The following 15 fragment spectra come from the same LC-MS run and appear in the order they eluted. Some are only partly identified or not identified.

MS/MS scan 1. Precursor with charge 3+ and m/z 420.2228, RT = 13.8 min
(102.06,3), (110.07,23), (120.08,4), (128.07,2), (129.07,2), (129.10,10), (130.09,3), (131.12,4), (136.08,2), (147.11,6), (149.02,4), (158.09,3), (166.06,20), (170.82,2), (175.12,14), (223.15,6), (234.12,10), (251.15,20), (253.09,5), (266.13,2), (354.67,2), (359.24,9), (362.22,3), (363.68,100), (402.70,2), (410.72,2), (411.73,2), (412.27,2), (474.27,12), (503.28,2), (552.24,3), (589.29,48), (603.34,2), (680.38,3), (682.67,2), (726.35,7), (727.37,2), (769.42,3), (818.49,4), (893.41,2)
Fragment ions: -
First choice: none found

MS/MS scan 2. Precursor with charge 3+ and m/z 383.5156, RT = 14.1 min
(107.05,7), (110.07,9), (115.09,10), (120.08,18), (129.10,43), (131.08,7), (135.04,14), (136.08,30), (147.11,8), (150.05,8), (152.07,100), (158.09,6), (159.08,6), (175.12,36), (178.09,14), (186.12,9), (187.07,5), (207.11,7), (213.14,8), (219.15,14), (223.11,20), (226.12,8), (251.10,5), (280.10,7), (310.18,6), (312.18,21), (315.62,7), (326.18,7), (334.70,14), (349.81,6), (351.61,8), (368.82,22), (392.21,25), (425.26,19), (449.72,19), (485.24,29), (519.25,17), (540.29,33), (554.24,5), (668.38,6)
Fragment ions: -
First choice: not identified

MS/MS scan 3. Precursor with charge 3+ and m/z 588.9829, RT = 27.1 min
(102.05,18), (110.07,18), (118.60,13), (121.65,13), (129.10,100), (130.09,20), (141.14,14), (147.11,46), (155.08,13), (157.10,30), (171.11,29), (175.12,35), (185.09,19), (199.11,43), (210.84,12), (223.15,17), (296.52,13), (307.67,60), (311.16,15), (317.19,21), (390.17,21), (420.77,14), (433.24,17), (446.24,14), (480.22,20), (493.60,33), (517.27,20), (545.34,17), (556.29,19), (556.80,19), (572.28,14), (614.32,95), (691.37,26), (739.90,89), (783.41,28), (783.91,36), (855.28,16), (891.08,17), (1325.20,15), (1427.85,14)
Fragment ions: -
First choice: unassigned

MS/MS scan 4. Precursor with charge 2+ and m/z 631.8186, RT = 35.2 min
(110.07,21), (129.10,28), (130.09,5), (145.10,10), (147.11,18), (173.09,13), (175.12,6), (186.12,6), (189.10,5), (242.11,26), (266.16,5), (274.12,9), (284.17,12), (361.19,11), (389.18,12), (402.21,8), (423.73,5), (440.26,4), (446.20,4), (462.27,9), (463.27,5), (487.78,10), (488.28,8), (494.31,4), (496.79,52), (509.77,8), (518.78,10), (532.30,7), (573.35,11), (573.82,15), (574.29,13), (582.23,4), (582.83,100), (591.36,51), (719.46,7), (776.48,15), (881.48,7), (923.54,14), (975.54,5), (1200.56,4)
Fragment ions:
m/z 147.11: y1+ +K
m/z 389.18: b3+ +KME
m/z 446.20: b4+ +G
m/z 129.10: y1-H2O+
m/z 130.09: y1-NH3+
m/z 361.19: a3+
First choice: KMEGLADEIEK - 55%

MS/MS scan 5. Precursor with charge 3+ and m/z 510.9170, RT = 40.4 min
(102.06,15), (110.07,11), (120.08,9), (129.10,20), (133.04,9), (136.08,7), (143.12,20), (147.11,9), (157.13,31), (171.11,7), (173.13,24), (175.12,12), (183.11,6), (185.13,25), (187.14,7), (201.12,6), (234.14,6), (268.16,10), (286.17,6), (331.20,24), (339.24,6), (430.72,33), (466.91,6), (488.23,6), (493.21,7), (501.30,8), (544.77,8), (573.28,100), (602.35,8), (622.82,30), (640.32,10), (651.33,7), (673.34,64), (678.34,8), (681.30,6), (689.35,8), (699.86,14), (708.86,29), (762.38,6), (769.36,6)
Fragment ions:
m/z 147.11: y1+ +K
m/z 234.14: y2+ +S
m/z 331.20: y3+ +P
m/z 501.30: y5+ +GL
m/z 602.35: y6+ +T
m/z 762.38: y7+ +C(+57.02)
m/z 640.32: b6+
m/z 769.36: b7+ +E
m/z 129.10: y1-H2O+
m/z 102.06: imm E
m/z 110.07: imm H
m/z 120.08: imm F
m/z 133.04: imm C(cam)
First choice: FVHANAEC(+57.02)TGLPSK - 99%
Bond coverage: 7 of 13
Order not shown by the fragments: F1-A6, G10-L11

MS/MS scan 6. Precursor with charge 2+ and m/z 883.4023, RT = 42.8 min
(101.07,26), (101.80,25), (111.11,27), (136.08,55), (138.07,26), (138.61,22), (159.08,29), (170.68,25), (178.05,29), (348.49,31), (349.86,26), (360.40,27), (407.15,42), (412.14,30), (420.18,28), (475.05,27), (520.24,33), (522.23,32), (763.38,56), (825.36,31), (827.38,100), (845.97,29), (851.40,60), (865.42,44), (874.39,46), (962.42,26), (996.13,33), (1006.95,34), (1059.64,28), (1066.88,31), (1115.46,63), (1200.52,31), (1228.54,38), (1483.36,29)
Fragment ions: -
First choice: unassigned

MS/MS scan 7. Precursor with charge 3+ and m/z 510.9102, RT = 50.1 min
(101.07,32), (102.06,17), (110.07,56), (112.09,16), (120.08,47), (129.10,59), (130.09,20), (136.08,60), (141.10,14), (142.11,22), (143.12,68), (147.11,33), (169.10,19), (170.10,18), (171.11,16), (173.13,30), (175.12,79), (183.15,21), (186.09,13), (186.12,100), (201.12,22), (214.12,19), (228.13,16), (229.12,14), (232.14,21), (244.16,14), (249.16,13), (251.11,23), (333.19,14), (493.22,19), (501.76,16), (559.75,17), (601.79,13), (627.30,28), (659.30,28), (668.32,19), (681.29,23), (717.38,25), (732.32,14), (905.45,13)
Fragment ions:
m/z 175.12: y1+ +R
m/z 732.32: y6+
m/z 601.79: y11++
m/z 659.30: y12++ +D
m/z 214.12: b2+ +NV
m/z 668.32: y6-CH4SO+
m/z 627.30: y12-CH4SO++
m/z 186.12: a2+
m/z 101.07: imm Q
m/z 110.07: imm H
m/z 112.09: imm R-NH3
First choice: NVDGQTALHM(+15.99)AAMR - 50%; NVDGQTALHMAAM(+15.99)R - 15%

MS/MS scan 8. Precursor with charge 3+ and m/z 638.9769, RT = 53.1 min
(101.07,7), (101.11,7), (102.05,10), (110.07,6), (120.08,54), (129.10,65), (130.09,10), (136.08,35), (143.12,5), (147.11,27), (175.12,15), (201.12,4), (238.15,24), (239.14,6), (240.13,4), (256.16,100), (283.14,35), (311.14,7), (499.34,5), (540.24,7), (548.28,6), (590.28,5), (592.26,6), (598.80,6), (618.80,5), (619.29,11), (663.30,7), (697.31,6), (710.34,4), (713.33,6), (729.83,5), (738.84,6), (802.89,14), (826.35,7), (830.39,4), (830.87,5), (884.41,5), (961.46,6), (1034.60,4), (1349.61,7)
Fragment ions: -
First choice: unknown

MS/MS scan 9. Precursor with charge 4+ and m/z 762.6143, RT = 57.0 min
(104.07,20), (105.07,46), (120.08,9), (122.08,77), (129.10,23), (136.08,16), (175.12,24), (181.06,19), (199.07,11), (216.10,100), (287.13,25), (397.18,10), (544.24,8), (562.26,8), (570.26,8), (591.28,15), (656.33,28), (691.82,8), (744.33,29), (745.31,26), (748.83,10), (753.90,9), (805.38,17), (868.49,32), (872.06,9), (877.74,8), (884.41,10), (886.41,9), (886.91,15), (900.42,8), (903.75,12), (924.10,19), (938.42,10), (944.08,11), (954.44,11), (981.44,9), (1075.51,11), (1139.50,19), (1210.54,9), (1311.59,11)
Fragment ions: -
First choice: no reliable match

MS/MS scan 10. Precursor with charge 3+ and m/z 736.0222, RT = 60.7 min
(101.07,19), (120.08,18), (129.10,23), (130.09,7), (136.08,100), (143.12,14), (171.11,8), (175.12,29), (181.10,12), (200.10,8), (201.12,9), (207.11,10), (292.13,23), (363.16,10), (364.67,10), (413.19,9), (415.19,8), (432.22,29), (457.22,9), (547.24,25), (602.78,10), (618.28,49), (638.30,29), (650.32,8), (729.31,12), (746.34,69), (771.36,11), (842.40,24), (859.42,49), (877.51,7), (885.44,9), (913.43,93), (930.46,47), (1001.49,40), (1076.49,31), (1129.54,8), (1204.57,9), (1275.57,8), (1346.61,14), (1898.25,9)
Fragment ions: -
First choice: no peptide assigned
A peptide near this m/z would explain some peaks: LREEQDAAYQAALQADQER, 3+, precursor 735.69. Ions: y1+ 175.12, y3+ 432.22, y4+ 547.24, y5+ 618.28, y6+ 746.34, b7+ 842.40, y7+ 859.42, b8+ 913.43, y8+ 930.46

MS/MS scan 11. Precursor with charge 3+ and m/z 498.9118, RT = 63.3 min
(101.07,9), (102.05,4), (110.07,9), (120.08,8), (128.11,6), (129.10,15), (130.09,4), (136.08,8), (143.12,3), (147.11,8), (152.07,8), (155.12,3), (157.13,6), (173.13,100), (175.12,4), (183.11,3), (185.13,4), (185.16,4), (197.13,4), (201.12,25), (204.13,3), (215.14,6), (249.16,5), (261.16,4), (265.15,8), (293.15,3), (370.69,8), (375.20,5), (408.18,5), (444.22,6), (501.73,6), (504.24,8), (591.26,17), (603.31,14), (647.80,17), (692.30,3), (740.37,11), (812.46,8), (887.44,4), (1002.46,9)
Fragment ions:
m/z 147.11: y1+ +K
m/z 591.26: y10++
m/z 647.80: y11++ +L
m/z 201.12: b2+ +SL
m/z 129.10: y1-H2O+
m/z 130.09: y1-NH3+
m/z 183.11: b2-H2O+
m/z 173.13: a2+
First choice: SLLSDLDSNC(+57.02)RSK - 75%

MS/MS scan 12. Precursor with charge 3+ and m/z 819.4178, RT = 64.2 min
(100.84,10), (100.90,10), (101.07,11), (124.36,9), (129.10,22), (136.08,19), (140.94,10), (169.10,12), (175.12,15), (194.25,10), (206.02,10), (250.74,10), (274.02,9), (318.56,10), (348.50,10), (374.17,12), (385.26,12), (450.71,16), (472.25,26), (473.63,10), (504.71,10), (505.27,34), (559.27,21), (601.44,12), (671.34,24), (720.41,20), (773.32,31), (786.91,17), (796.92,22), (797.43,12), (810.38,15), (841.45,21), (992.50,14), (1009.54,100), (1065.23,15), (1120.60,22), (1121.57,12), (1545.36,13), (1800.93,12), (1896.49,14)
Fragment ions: -
First choice: unknown

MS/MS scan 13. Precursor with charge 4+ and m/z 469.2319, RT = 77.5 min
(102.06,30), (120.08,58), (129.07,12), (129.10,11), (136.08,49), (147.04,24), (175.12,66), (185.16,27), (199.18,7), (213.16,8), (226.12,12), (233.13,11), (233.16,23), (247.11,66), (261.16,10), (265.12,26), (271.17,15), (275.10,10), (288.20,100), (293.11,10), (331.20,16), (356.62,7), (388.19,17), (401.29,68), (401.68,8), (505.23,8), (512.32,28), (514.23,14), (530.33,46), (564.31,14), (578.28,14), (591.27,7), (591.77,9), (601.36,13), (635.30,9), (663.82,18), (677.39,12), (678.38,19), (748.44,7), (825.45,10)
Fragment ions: -
First choice: unidentified

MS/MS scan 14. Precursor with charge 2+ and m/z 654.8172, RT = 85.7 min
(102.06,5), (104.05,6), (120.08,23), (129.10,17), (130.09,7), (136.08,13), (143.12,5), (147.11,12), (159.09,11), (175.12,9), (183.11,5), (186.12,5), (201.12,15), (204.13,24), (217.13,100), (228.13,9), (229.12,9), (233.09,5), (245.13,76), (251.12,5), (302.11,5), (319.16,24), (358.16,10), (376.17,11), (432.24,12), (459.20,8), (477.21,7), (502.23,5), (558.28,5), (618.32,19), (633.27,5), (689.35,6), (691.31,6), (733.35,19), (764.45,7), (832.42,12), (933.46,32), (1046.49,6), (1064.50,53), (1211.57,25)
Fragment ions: -
First choice: unidentified

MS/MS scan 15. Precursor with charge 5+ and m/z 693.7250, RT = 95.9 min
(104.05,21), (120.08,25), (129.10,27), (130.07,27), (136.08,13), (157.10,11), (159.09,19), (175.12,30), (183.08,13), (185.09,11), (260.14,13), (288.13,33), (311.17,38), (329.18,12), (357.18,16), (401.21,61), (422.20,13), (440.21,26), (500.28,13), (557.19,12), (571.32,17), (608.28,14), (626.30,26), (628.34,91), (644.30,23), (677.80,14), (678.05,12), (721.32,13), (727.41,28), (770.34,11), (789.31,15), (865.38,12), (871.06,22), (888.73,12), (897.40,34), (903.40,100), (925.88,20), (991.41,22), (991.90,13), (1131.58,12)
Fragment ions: -
First choice: no reliable match

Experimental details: Organism(s): Marchantia polymorpha. Sample conditions: run type: fraction series; material: thallus with rhizoids; pooled conditions: Tak-1, Tak-2, Mpfer-1, Mpmri-1; extract: strong cation exchange fractionation; fraction: SCX fraction 8. Cleaved with trypsin. How were the spectra acquired? On Q Exactive Plus, using HCD.